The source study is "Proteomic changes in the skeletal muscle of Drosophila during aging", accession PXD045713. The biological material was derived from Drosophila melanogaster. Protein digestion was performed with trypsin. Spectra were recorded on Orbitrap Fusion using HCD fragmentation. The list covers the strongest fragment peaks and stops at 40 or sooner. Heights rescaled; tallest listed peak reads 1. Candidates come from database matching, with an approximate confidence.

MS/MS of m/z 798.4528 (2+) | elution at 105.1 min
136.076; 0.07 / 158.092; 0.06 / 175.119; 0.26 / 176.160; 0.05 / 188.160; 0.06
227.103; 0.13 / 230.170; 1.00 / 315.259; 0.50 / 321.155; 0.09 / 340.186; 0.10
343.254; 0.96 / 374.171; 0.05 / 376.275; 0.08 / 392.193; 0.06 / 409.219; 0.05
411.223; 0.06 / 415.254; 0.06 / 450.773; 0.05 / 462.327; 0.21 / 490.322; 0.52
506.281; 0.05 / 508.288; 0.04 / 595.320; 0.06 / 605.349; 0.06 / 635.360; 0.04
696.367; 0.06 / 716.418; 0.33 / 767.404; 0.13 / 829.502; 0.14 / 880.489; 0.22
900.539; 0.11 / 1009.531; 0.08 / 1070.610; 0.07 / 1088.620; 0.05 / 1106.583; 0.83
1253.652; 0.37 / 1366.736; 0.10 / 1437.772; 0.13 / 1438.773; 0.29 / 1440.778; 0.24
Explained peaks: 175.119 is y1 +R, 409.219 is y3 +AY, 508.288 is y4 +V, 595.320 is y5 +S, 696.367 is y6 +T, 767.404 is y7 +A, 880.489 is y8 +I, 1009.531 is y9 +E, 1106.583 is y10 +P, 1253.652 is y11 +F, 343.254 is b1 +(+229.16)-L, 490.322 is b2 +F, 716.418 is b4 +PE, 829.502 is b5 +I, 900.539 is b6 +A, 1088.620 is b8 +TS, 158.092 is y1-NH3, 321.155 is y2-NH3, 392.193 is y3-NH3, 1070.610 is b8-H2O, 315.259 is a1, 462.327 is a2, 227.103 is int PE, 340.186 is int PEI, 374.171 is int FPE, 411.223 is int PEIA, 136.076 is Imm-Y, 230.170 is intact tag
Potential peptides:
1. (+229.16)-LFPEIATSVAYR | firm
Formula: C72[13C]4H119N16[15N]O20; Monoisotopic mass: 1594.8922 Da; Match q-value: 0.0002; Protein: Acyl-coenzyme A oxidase (Acox57D-p, Q7K0I0); Neutral mass: 1594.891 Da; Order not fixed by the main ion series: A10-Y11